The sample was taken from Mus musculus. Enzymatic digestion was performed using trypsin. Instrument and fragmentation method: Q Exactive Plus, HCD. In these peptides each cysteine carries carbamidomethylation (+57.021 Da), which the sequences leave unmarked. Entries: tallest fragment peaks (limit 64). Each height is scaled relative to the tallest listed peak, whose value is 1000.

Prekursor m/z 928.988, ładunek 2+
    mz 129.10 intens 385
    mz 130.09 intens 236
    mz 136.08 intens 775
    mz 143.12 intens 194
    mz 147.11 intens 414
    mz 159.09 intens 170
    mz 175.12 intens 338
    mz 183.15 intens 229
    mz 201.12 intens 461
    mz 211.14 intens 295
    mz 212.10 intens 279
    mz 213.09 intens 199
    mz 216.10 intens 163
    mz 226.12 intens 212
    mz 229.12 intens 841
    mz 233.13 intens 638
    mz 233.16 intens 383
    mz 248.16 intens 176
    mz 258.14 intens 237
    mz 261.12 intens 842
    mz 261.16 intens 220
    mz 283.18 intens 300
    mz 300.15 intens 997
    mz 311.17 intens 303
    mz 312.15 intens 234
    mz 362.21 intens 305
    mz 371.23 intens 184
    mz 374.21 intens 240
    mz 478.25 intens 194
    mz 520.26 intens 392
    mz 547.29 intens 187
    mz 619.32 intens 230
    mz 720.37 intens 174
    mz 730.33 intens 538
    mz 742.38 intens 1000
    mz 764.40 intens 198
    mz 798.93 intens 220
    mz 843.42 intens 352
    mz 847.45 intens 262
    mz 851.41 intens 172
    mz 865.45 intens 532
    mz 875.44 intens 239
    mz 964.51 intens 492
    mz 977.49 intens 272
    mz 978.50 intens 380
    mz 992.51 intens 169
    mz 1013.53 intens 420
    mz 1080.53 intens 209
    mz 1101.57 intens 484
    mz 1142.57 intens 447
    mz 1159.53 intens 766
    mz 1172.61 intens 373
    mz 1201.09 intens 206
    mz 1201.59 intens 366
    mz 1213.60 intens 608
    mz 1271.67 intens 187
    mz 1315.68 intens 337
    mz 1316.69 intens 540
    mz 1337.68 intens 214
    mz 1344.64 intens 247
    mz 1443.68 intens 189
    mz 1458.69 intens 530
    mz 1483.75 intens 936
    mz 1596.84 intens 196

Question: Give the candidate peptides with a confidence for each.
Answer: YPLPDVAHVTMLSASQK
Assignment confidence: confident
Also possible: none close

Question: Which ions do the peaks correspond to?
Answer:
147.11 y(1)
362.21 y(3)
520.26 y(5)
764.40 y(7)
865.45 y(8)
964.51 y(9)
1101.57 y(10)
1172.61 y(11)
1271.67 y(12)
1483.75 y(14)
742.38 y(14)++
1596.84 y(15)
798.93 y(15)++
847.45 y(16)++
261.12 b(2)
374.21 b(3)
992.51 b(9)
547.29 b(10)++
1337.68 b(12)
129.10 y(1)-H2O
130.09 y(1)-NH3
258.14 y(2)-NH3
875.44 b(8)-H2O
233.13 a(2)
183.15 int. PL-CO
201.12 int. VT
211.14 int. PL
213.09 int. PD
216.10 int. SQ
312.15 int. PDV
619.32 int. PDVAHV
136.08 imm Y

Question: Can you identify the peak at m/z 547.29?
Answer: m/z 547.29 is assigned as b(10)++, that is, the first 10 residues (YPLPDVAHVT), charge 2+.